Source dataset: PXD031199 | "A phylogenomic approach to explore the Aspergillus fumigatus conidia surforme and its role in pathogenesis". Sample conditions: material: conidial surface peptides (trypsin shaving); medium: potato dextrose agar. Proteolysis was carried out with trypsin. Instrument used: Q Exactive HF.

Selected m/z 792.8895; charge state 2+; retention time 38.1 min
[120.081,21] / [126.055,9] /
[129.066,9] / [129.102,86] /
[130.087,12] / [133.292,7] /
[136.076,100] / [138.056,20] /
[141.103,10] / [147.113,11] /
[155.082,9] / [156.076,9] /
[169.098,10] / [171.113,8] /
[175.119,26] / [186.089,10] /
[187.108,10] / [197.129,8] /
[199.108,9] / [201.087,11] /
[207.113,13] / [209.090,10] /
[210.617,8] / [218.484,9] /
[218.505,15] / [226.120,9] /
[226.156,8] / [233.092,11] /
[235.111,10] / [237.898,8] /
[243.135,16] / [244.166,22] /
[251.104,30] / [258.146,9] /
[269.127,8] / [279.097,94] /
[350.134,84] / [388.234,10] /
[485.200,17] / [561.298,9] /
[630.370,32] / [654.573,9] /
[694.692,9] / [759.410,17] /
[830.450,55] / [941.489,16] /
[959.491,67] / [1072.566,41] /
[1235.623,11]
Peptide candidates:
1. YDAYLEAENKVNR (confident)
Modified residues: none | Chemical formula: C69H105N19O24 | Calculated mass: 1583.7580 Da | Matched intensity: 58% | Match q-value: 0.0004 | Order taken from the database: Y1-D2, N9-K10, V11-N12
Peak annotations: y1 (175.119), y3 (388.234), y5 (630.370), y6 (759.410), y7 (830.450), y8 (959.491), y9 (1072.566), y10 (1235.623), b2 (279.097), b3 (350.134), y8-H2O (941.489), a2 (251.104), EA internal (201.087), LE internal (243.135), immonium Y (136.076)